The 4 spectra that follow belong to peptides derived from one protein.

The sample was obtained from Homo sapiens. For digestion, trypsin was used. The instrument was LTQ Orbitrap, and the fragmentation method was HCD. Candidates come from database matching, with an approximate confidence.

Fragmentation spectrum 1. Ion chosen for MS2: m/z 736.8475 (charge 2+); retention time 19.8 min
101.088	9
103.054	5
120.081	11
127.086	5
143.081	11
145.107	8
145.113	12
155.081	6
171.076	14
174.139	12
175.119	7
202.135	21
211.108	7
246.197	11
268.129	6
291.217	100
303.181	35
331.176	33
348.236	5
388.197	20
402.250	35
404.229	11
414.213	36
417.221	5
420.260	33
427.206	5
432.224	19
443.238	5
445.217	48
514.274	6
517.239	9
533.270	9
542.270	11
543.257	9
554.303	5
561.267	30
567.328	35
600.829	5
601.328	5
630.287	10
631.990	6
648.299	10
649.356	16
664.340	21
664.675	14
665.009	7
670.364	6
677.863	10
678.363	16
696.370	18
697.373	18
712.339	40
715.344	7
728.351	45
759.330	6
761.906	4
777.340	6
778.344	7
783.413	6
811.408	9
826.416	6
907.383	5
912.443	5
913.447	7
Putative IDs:
- [iTRAQ4plex]-GETESEEFEK[iTRAQ4plex] 0.99
Annotated peaks: 120.081 immonium F | 174.139 a1 | 202.135 b1 | 291.217 y1 | 303.181 a2 | 331.176 b2 | 402.250 y2-H2O | 404.229 a3 | 414.213 b3-H2O | 420.260 y2 | 432.224 b3 | 533.270 a4 | 543.257 b4-H2O | 561.267 b4 | 567.328 y3 | 630.287 b5-H2O | 648.299 b5 | 678.363 y4-H2O | 696.370 y4 | 728.351 parent-NH3(2+) | 759.330 b6-H2O | 777.340 b6 | 912.443 y6

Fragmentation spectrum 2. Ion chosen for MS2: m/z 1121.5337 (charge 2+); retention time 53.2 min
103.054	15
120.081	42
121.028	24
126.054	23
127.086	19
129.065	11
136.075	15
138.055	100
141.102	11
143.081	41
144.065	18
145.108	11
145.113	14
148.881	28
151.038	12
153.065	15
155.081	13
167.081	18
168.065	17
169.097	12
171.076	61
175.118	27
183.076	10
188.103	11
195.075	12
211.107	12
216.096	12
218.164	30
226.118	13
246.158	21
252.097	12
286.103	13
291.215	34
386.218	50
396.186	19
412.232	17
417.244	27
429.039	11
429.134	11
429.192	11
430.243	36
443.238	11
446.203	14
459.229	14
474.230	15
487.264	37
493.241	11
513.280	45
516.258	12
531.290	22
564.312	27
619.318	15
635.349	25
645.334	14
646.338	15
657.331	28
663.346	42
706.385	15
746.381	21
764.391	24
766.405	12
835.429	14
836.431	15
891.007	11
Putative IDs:
- [iTRAQ4plex]-TTTTNTQVEGDDEAAFLER 0.99
Annotated peaks: 120.081 immonium F | 145.108 tag ion | 175.118 y1 | 218.164 a1 | 246.158 b1 | 417.244 y3 | 430.243 b3-H2O | 531.290 b4-H2O | 564.312 y4 | 635.349 y5 | 645.334 b5-H2O | 663.346 b5 | 706.385 y6 | 746.381 b6-H2O | 764.391 b6 | 835.429 y7 | 836.431 y7+i

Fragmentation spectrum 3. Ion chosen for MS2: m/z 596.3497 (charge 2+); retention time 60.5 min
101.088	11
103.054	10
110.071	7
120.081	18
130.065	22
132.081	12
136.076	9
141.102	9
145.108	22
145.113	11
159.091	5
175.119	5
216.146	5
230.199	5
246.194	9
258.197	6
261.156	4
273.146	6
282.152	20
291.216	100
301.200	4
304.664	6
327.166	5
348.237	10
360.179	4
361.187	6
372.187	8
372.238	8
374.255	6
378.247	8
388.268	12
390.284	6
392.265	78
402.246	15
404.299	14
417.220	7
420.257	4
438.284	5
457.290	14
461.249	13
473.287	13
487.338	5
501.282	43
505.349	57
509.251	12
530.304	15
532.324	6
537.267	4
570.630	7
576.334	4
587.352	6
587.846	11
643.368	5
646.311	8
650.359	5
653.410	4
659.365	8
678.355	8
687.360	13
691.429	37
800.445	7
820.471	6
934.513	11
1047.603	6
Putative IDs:
- [iTRAQ4plex]-INEWLTK[iTRAQ4plex] 0.99
Annotated peaks: 159.091 immonium W | 230.199 a1 | 258.197 b1 | 291.216 y1 | 372.238 b2 | 374.255 y2-H2O | 392.265 y2 | 473.287 a3 | 487.338 y3-H2O | 501.282 b3 | 505.349 y3 | 587.352 parent-H2O(2+) | 587.846 parent-NH3(2+) | 659.365 a4 | 687.360 b4 | 691.429 y4 | 800.445 b5 | 820.471 y5 | 934.513 y6

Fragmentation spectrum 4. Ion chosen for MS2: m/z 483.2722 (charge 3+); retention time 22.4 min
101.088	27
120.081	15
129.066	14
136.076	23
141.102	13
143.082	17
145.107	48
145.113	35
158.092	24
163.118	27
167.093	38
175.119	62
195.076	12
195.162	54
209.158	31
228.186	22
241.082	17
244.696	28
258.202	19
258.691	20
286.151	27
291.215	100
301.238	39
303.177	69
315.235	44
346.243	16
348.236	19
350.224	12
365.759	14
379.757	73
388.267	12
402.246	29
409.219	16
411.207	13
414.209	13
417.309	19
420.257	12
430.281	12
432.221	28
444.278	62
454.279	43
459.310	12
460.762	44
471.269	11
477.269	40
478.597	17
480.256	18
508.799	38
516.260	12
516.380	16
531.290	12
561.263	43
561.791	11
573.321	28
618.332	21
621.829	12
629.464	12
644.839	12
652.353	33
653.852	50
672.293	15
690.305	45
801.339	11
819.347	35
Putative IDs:
- [iTRAQ4plex]-K[iTRAQ4plex]VLEEEEQR 0.99
Annotated peaks: 158.092 y1-NH3 | 175.119 y1 | 209.158 b1(2+) | 258.691 b2(2+) | 286.151 y2-NH3 | 303.177 y2 | 315.235 b3(2+) | 379.757 b4(2+) | 414.209 y3-H2O | 417.309 b1 | 432.221 y3 | 444.278 b5(2+) | 477.269 parent-H2O(3+) | 508.799 b6(2+) | 516.260 y8(2+) | 516.380 b2 | 561.263 y4 | 573.321 b7(2+) | 629.464 b3 | 672.293 y5-H2O | 690.305 y5 | 801.339 y6-H2O | 819.347 y6

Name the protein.
Caldesmon (CALD1, Q05682).

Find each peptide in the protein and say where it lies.
TTTTNTQVEGDDEAAFLER (81-99), GETESEEFEK (544-553), KVLEEEEQR (577-585), INEWLTK (746-752).

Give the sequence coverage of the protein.
They cover 6% of the protein, 45 of its 793 residues.